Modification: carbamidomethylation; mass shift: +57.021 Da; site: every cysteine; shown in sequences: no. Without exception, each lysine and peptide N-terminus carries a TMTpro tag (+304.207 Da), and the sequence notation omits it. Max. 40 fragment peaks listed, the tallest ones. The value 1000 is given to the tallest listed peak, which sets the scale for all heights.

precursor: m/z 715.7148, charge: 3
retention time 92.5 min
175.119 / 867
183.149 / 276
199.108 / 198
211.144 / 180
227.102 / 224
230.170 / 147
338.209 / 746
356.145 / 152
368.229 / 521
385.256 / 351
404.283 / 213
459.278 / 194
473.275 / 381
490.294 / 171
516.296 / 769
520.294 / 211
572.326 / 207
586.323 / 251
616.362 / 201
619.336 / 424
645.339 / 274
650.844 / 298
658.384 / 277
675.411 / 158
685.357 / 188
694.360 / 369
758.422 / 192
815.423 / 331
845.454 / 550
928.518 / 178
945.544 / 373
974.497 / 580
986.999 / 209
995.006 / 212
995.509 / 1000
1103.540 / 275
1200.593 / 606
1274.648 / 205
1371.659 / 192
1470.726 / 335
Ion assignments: 175.119 is y1, 385.256 is y3, 516.296 is y4, 645.339 is y5, 758.422 is y6, 845.454 is y7, 974.497 is y8, 1103.540 is y9, 1200.593 is y10, 1371.659 is y12, 1470.726 is y13, 675.411 is b3, 338.209 is b3++, 945.544 is b6, 473.275 is b6++, 586.323 is b8++, 650.844 is b9++, 694.360 is b10++, 815.423 is b12++, 368.229 is y3-NH3, 658.384 is b3-NH3, 928.518 is b6-NH3, 685.357 is b10-H2O++, 183.149 is internal PL-CO, 199.108 is internal PE-CO, 211.144 is internal PL, 227.102 is internal PE, 356.145 is internal PEE
Best hit: RVDVGNPEESLEMPLR, 99%
Modified residues: only the fixed ones | Theoretical neutral mass: 2144.1220 Da | Explained intensity: 75% | Cleavages seen: 11 of 15 | From protein: Nesprin-2 (SYNE2, Q8WXH0) | Protein positions: 3283-3298 | Species: Homo sapiens | Measured neutral mass: 2144.123 Da | Termini: one end was not made by the enzyme | Order taken from the database: R1-D3, G5-N6, P14-L15

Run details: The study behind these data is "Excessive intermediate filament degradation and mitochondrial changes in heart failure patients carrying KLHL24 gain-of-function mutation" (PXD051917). Sample from Homo sapiens. Proteins were subjected to digestion with trypsin. The instrument was Orbitrap Exploris 480, and the fragmentation method was HCD.